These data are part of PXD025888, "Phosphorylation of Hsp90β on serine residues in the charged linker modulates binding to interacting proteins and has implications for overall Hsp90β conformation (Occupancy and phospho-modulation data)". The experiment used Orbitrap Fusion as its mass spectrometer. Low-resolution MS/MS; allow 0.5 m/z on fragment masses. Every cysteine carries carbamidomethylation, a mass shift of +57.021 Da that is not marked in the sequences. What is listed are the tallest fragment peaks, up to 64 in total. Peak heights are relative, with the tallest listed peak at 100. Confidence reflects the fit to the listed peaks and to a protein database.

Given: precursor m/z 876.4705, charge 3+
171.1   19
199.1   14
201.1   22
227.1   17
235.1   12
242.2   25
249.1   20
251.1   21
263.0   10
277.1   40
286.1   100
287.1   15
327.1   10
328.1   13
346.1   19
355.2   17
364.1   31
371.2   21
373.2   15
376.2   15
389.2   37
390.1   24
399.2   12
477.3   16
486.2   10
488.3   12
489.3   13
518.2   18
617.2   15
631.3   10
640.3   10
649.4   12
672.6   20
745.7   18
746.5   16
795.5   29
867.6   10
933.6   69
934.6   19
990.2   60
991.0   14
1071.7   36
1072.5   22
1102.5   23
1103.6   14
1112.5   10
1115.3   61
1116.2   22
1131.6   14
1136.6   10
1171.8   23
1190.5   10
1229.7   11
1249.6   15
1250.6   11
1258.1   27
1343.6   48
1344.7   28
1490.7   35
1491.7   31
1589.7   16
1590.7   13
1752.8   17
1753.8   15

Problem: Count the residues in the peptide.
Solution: 22 amino acid residues.

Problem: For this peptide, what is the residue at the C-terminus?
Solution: Lysine (K).

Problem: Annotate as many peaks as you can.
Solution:
ion	m/z
y2 +SK[Label:13C(6)15N(2)]	242.2
y3 +F	389.2
y4 +V	488.3
y5 +E	617.2
y9	1131.6
y11 +PD	1343.6
y11++	672.6
y12 +F	1490.7
y12++	745.7
y13 +V	1589.7
y13++	795.5
y14 +Y	1752.8
y15++ +I	933.6
y16++ +L	990.2
y17++ +Y	1071.7
y18++ +S	1115.3
y19++ +L	1171.8
y21++ +GD	1258.1
b2 +LG	171.1
b3 +D	286.1
b4 +L	399.2
b5 +S	486.2
b6 +Y	649.4
b6-H2O	631.3
y3-H2O or a4	371.2
y11 M+1	1344.7
y12 M+1	1491.7
y13 M+1	1590.7
y14 M+1	1753.8

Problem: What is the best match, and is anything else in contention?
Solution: LGDLSYLIYVFPDR[Label:13C(6)15N(4)]PK[Label:13C(6)15N(2)]DEVFSK[Label:13C(6)15N(2)], probability 99%

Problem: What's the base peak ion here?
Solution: The annotation at m/z 286.1 is b3, which stands for the first 3 residues (LGD), charge 1+.

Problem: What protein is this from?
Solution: Signal transducer and activator of transcription 5A (STAT5A, P42229), residues 660 to 681.